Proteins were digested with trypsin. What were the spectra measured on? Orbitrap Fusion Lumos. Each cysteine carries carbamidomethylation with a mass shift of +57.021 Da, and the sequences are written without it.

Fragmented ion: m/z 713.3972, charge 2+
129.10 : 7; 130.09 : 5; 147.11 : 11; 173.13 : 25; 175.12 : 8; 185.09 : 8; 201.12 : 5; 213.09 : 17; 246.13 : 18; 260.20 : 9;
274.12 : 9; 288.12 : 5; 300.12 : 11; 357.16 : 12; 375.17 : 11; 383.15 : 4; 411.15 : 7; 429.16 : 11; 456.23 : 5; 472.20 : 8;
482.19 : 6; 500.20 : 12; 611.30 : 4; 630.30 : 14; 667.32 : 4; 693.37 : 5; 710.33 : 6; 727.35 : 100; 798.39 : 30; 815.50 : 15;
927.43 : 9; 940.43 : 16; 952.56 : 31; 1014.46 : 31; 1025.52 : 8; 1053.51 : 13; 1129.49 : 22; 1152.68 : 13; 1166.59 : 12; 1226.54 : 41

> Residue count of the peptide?
It contains 13 residues.

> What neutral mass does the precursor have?
Result 1424.780 Da; calc: (m/z − 1.00728) × 2.

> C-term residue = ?
Lysine, written K.

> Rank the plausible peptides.
  CITVHGTNGLLIK (secure)

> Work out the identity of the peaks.
147.11 y_1 | 260.20 y_2 | 815.50 y_8 | 952.56 y_9 | 1152.68 y_11 | 274.12 b_2 | 375.17 b_3 | 611.30 b_5 | 940.43 b_9 | 1053.51 b_10 | 1166.59 b_11 | 129.10 y_1-18 | 130.09 y_1-17 | 357.16 b_3-18 | 456.23 b_4-18 | 246.13 a_2 | 1025.52 a_10

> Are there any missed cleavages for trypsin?
No, none.